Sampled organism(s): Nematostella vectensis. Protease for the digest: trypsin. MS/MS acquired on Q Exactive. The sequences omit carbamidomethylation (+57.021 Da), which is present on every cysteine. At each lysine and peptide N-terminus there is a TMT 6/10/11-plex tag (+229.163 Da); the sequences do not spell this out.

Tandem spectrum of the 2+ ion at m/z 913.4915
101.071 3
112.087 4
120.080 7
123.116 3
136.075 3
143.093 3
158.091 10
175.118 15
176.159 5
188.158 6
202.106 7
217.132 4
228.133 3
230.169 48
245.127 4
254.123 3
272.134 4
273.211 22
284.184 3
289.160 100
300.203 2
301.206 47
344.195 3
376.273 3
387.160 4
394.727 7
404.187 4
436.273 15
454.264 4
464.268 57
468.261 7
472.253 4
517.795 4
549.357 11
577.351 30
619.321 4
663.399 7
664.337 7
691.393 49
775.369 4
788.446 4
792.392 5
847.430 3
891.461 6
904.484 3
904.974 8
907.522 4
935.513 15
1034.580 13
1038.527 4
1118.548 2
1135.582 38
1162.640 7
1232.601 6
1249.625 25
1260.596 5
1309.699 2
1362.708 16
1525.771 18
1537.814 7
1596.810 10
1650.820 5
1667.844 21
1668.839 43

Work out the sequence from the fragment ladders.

The neutral mass of the precursor (m/z 913.4915, 2+) is 1824.968 Da.

y fragments, read from the C-terminus, starting with one water and one proton (19.018):
y1 175.118: +156.100 = R
y(n) 289.160: +114.042 = tentatively N, or G + G
y(n) 404.187: +115.027 = D
y(n) 664.337: +260.150 = a gap that could be F + L/I
y(n) 792.392: +128.055 = Q
y(n) 891.461: +99.069 = V
y(n) 1038.527: +147.066 = F
y(n) 1135.582: +97.055 = P
y(n) 1249.625: +114.043 = N
y(n) 1362.708: +113.083 = L/I
y(n) 1525.771: +163.063 = Y
Step from the final y ion to the whole peptide (MH+): 300.20 = A with the terminal +229.16

Stepping through the b ions from the N-terminus, beginning from a proton (1.007):
b1 301.206: +300.199 = A with the terminal +229.16
b2 464.268: +163.062 = Y
b3 577.351: +113.083 = L/I
b4 691.393: +114.042 = N
b5 788.446: +97.053 = P
b6 935.513: +147.067 = F
b7 1034.580: +99.067 = V
b8 1162.640: +128.060 = Q
b9 1309.699: +147.059 = F
b11 1537.814: +228.115 = a gap that could be D + L/I, or E + V
From the final b ion to the whole peptide (MH+ minus water): 270.15 = a gap that could be N + R

Between the cleavages of b 1309.699 and y 404.187, by the precursor mass: 113.10 = L/I

Combined: AYLNPFVQFLD{114.042}R. These steps give only the mass of each gap. L is written for L/I.

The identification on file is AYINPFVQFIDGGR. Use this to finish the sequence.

The gap of 114.042 is GG, calculated 114.043.
Its calculated mass is 1824.973 Da, and the precursor gives 1824.968.

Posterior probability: 0.99
Peak identities: y3 = 289.160, b2 = 464.268, b4 = 691.393, tag ion = 230.169, b1 = 301.206, y10 = 1135.582, b3 = 577.351, y11 = 1249.625, a1 = 273.211, y13 = 1525.771, y12 = 1362.708, y1 = 175.118, a2 = 436.273, b6 = 935.513, b7 = 1034.580, a3 = 549.357, y1-NH3 = 158.091, parent-NH3^2 = 904.974, immonium F = 120.080, b11 = 1537.814, y6 = 664.337, a4 = 663.399, b8 = 1162.640, y8 = 891.461, y11-NH3 = 1232.601, y7 = 792.392, PF internal = 245.127, PF-CO internal = 217.132, y3-NH3 = 272.134, a6 = 907.522, y4 = 404.187, immonium R-NH3 = 112.087, y7-NH3 = 775.369, y4-NH3 = 387.160, b5 = 788.446, INPF internal = 472.253, y9 = 1038.527, PFVQF internal = 619.321, IN internal = 228.133, PFV internal = 344.195, immonium Q = 101.071, immonium Y = 136.075, parent-H2O^2 = 904.484, y10-NH3 = 1118.548, b9 = 1309.699